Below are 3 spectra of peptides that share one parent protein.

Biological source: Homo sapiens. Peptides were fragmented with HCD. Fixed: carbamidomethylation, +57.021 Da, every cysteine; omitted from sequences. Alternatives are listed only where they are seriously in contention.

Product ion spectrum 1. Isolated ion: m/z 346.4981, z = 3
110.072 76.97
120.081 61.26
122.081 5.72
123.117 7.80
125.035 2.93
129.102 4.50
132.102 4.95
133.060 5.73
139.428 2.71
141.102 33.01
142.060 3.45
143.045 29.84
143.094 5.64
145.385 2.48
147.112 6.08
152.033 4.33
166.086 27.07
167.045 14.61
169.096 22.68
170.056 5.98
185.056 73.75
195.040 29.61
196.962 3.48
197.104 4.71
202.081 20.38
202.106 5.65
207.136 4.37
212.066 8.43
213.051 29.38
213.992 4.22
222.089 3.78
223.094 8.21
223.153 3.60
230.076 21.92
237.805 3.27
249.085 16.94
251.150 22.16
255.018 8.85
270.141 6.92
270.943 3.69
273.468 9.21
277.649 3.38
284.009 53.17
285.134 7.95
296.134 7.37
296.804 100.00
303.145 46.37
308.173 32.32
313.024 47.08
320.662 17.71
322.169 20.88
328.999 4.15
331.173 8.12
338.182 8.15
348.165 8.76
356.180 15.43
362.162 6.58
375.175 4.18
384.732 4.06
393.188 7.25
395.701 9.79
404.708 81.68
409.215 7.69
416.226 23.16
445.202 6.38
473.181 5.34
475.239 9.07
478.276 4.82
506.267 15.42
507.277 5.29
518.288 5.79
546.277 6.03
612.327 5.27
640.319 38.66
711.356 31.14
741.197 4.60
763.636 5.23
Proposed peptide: DNPASHLHF (very high)
Matched peaks:
404.708 → y7^2+
110.072 → H immonium
120.081 → F immonium
303.145 → y2
640.319 → y5
711.356 → y6
213.051 → b2-NH3
166.086 → y1
416.226 → y3
230.076 → b2
202.081 → a2
320.662 → y5^2+
356.180 → y6^2+
506.267 → PASHL internal
395.701 → y7-H2O^2+
475.239 → SHLH internal
212.066 → b2-H2O
338.182 → SHL internal
285.134 → y2-H2O
409.215 → ASHL internal
296.134 → ASH internal
393.188 → PASH internal
270.141 → y7^3+

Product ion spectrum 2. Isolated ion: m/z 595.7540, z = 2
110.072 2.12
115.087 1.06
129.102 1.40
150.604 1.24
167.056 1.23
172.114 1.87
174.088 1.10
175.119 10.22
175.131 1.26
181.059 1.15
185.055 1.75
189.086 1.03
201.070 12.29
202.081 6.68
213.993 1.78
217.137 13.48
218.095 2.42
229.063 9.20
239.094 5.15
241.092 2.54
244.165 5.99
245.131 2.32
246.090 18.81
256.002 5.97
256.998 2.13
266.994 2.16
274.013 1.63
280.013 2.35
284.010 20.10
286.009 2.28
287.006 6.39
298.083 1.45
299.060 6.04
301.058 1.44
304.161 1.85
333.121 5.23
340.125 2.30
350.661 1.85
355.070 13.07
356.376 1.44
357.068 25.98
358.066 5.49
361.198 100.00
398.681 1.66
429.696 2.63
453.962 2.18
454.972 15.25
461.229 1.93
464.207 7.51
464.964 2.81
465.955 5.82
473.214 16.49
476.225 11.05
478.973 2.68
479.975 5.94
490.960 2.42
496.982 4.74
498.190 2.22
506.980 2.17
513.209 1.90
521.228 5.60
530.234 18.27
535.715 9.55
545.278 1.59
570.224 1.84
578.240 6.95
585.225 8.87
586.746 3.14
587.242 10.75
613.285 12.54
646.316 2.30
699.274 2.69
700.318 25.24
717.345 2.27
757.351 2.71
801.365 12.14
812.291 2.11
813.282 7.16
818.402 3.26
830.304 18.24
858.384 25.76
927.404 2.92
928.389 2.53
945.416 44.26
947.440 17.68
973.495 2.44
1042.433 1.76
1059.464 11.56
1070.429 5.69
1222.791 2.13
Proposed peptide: MNSGTSHDWR (very high)
Matched peaks:
361.198 → y2
945.416 → y8
858.384 → y7
700.318 → y5
246.090 → b2
530.234 → y9^2+
830.304 → b8
473.214 → y8^2+
613.285 → y4
801.365 → y6
1059.464 → y9
476.225 → y3
587.242 → p-NH3^2+
175.119 → y1
229.063 → b2-NH3
464.207 → y8-H2O^2+
813.282 → b8-NH3
202.081 → NS internal
521.228 → y9-H2O^2+
333.121 → b3
586.746 → p-H2O^2+
927.404 → y8-H2O
429.696 → y7^2+
928.389 → y8-NH3
218.095 → a2
340.125 → SHD internal
110.072 → H immonium
812.291 → b8-H2O
350.661 → y5^2+
1042.433 → y9-NH3
174.088 → NS-CO internal
189.086 → TS internal

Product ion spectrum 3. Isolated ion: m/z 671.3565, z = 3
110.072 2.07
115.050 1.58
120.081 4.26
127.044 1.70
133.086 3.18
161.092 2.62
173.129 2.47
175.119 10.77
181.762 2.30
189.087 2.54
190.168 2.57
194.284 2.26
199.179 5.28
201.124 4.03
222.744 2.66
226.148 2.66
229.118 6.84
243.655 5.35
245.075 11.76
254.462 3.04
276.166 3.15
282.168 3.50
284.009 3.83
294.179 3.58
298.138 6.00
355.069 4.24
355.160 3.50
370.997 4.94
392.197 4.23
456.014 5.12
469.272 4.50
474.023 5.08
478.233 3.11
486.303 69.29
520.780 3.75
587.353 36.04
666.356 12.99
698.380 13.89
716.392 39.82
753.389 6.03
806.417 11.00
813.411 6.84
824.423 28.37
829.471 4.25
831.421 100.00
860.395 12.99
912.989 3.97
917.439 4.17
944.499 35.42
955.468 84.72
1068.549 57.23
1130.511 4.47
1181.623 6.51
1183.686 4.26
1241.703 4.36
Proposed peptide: STNLLHSAMIIDETPLTR (very high)
Matched peaks:
831.421 → y7
955.468 → b9
486.303 → y4
1068.549 → b10
716.392 → y6
587.353 → y5
944.499 → y8
824.423 → b8
698.380 → y6-H2O
666.356 → b6
245.075 → DE internal
806.417 → b8-H2O
175.119 → y1
229.118 → ID internal
813.411 → y7-H2O
1181.623 → b11
753.389 → b7
243.655 → y4^2+
469.272 → y4-NH3
201.124 → ID-CO internal
520.780 → y9-NH3^2+
294.179 → y5^2+
276.166 → y2
478.233 → b9^2+
161.092 → a2
189.087 → b2
110.072 → H immonium

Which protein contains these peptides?
Transcription initiation factor TFIID subunit 2 (TAF2, Q6P1X5).

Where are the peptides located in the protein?
STNLLHSAMIIDETPLTR (326-343), DNPASHLHF (425-433), MNSGTSHDWR (957-966).

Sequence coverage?
Of 1199 residues, they cover 37 (3%).